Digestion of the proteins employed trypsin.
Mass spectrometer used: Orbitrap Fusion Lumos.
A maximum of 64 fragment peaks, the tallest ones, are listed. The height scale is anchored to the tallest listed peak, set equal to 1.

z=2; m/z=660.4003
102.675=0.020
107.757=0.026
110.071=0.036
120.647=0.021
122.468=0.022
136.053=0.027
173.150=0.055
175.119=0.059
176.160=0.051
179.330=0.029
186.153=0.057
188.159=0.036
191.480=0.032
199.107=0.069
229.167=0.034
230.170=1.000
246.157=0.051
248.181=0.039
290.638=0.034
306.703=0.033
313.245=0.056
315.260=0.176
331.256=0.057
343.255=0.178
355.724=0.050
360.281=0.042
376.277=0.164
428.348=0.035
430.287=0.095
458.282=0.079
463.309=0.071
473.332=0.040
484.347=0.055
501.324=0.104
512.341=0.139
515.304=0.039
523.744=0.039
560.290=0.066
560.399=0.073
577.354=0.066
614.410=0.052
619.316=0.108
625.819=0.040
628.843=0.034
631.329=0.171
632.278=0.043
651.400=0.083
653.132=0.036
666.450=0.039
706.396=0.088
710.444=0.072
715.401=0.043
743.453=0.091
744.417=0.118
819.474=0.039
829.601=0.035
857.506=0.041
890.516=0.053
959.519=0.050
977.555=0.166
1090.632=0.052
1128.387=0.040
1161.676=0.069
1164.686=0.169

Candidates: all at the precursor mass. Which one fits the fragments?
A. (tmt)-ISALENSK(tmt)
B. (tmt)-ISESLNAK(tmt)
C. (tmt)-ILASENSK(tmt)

(tmt)-ISALENSK(tmt) (A). The counts of b and y ions that match are 13 for A, 5 for B and 9 for C.

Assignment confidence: 0.99
Ions assigned: 230.170 intact tag, 343.255 b(1), 315.260 a(1), 977.555 y(7), 376.277 y(1), 501.324 b(3), 430.287 b(2), 743.453 b(5), 706.396 y(4), 651.400 parent-H2O(2+), 463.309 y(2), 577.354 y(3), 890.516 y(6), 614.410 b(4), 857.506 b(6), 473.332 a(3), 819.474 y(5)